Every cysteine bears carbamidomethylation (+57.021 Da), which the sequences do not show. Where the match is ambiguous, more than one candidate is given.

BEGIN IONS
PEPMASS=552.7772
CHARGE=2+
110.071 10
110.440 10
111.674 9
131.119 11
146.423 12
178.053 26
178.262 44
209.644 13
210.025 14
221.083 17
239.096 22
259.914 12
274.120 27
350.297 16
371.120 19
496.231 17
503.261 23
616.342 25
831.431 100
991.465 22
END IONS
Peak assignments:
- y4, 503.261
- y5 +L, 616.342
- y7 +SQ, 831.431
- y8 +C, 991.465
- y8²⁺, 496.231
- b2 +LC, 274.120
Suggested sequence: LCSQLAQER - 99%
PTMs: only the fixed ones
Molecular formula: C44H77N15O16S
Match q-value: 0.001
Observed mass: 1103.540 Da

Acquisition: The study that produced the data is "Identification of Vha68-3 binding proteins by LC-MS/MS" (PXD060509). The sample is from Drosophila melanogaster. The study identifies proteins that bind Vha68-3 in Drosophila S2 cells. HA-tagged Vha68-3 was expressed and immunoprecipitated with anti-HA beads, and bound proteins were identified by label-free LC-MS/MS and compared with a control immunoprecipitation. Experimental condition: strain: S2 cell line; material: cells; extract: anti-HA immunoprecipitate, in-gel digest. The sample was digested using trypsin. Instrument: Orbitrap Fusion Lumos. Multiply charged fragments may be listed at their singly charged m/z, since the data were charge-deconvoluted.